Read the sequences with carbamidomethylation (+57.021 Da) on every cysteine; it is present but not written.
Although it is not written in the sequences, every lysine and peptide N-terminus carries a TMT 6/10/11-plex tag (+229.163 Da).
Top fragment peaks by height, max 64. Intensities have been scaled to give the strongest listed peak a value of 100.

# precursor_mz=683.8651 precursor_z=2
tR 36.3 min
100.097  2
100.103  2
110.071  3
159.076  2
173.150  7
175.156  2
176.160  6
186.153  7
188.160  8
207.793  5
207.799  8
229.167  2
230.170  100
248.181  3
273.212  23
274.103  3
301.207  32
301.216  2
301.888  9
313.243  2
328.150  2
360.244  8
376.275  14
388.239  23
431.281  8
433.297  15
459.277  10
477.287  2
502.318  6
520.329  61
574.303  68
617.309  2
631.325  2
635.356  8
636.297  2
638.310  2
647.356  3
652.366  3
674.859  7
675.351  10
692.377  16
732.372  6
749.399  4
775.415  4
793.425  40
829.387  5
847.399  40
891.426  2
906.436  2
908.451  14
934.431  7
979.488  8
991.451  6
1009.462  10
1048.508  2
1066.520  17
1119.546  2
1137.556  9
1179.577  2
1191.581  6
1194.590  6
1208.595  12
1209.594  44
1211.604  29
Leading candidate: ASADTGDSGK
Reliability: 99%
Modified residues: only the fixed ones
Bond coverage: 9 of 9
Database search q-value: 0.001
Protein match: Myosin-6 (Myh6, Q02566)
Taxon: Mus musculus
Peptide ends: one end was not made by the enzyme
Matched peaks: {"376.275": "y1", "433.297": "y2", "520.329": "y3", "635.356": "y4", "692.377": "y5", "793.425": "y6", "908.451": "y7", "979.488": "y8", "1066.520": "y9", "301.207": "b1", "388.239": "b2", "459.277": "b3", "574.303": "b4", "675.351": "b5", "732.372": "b6", "847.399": "b7", "934.431": "b8", "991.451": "b9", "502.318": "y3-H2O", "775.415": "y6-H2O", "891.426": "y7-NH3", "1048.508": "y9-H2O", "829.387": "b7-H2O", "273.212": "a1", "360.244": "a2", "431.281": "a3", "647.356": "a5", "906.436": "a8", "674.859": "p-H2O^2+", "159.076": "SA internal", "274.103": "SAD internal", "230.170": "whole tag"}

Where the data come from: Source organism: Mus musculus. The proteins had been digested by trypsin. Measured on Q Exactive HF (HCD).